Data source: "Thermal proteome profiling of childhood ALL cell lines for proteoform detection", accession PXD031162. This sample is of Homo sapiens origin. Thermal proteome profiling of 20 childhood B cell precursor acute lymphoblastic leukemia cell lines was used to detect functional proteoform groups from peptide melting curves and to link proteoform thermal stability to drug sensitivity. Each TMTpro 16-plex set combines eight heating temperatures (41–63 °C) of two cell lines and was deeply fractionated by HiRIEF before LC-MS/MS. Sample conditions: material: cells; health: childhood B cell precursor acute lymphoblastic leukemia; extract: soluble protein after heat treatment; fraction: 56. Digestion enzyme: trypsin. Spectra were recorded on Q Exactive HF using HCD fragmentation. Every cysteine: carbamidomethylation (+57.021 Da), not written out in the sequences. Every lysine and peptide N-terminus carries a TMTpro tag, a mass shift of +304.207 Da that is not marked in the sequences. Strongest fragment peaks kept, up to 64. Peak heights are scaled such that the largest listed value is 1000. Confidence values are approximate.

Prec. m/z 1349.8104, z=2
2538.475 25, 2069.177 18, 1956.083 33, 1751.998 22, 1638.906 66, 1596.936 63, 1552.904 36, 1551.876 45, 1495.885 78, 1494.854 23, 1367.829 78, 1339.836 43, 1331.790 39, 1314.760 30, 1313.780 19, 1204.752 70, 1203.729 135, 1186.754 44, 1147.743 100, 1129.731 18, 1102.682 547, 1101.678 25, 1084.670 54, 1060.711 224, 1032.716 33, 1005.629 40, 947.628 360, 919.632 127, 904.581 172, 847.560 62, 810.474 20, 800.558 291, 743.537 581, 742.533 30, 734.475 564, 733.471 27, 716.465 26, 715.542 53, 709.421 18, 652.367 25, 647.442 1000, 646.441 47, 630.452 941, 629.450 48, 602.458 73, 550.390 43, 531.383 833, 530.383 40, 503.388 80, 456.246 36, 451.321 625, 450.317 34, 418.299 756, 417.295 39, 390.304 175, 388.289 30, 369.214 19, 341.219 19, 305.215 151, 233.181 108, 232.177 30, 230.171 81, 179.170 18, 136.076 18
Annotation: 451.321 y1 +K; 550.390 y2 +V; 647.442 y3 +P; 734.475 y4 +S; 847.560 y5 +L; 904.581 y6 +G; 1005.629 y7 +T; 1102.682 y8 +P; 1203.729 y9 +T; 1331.790 y10 +Q; 1494.854 y11 +Y; 1551.876 y12 +G; 1638.906 y13 +S; 1751.998 y14 +I; 1956.083 y16 +GF; 2069.177 y17 +I; 418.299 b1 +L; 531.383 b2 +I; 630.452 b3 +V; 743.537 b4 +I; 800.558 b5 +G; 947.628 b6 +F; 1060.711 b7 +I; 1147.743 b8 +S; 1367.829 b10 +GY; 1495.885 b11 +Q; 1596.936 b12 +T; 716.465 y4-18; 1084.670 y8-18; 1313.780 y10-18; 1314.760 y10-17; 1129.731 b8-18; 1186.754 b9-18; 390.304 a1; 503.388 a2; 602.458 a3; 715.542 a4; 919.632 a6; 1032.716 a7; 1339.836 a10; 369.214 internal PTGL; 456.246 internal PTGLS; 136.076 imm Y; 305.215 tag ion
What it could be:
- LIVIGFISGYQTPTGLSPVK: 99%
Modifications: only the fixed ones | Molecular formula: C115[13C]14H210N24[15N]4O33 | Theoretical neutral mass: 2697.5966 Da | Explained intensity: 92% | Observed mass: 2697.606 Da | Residues the ladder does not order: none